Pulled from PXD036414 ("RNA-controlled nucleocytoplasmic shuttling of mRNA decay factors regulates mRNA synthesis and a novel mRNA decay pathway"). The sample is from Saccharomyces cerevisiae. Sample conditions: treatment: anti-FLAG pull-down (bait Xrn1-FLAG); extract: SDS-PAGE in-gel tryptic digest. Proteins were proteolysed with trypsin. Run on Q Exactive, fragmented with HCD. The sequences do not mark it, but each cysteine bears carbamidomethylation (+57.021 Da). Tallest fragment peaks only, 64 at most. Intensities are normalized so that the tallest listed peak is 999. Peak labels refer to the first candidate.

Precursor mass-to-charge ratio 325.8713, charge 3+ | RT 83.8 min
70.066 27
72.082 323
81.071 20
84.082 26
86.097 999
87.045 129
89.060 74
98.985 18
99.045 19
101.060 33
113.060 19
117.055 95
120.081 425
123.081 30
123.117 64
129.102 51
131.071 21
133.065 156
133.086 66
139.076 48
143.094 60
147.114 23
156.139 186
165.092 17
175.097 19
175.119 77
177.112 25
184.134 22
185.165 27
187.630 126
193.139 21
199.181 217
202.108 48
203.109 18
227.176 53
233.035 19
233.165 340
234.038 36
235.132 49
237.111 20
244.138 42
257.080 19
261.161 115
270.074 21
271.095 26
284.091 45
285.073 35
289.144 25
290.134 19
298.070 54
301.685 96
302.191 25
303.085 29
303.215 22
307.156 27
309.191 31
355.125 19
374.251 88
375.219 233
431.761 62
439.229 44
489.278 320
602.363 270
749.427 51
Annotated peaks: 175.12 -> y1; 303.22 -> y2; 187.63 -> y3++; 489.28 -> y4; 301.69 -> y5++; 749.43 -> y6; 375.22 -> y6++; 431.76 -> y7++; 227.18 -> b2; 199.18 -> a2; 233.17 -> int LF-CO; 261.16 -> int LF; 84.08 -> immonium K-NH3; 86.10 -> immonium L/I; 120.08 -> immonium F
Peptide: LLFLDAKR - 99%
Molecular formula: C46H78N12O11 | Matched intensity: 55% | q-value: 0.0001 | Source protein: RuvB-like protein 1 (RVB1, Q03940) | Species: Saccharomyces cerevisiae | Observed mass: 974.592 Da | Order not fixed by the main ion series: none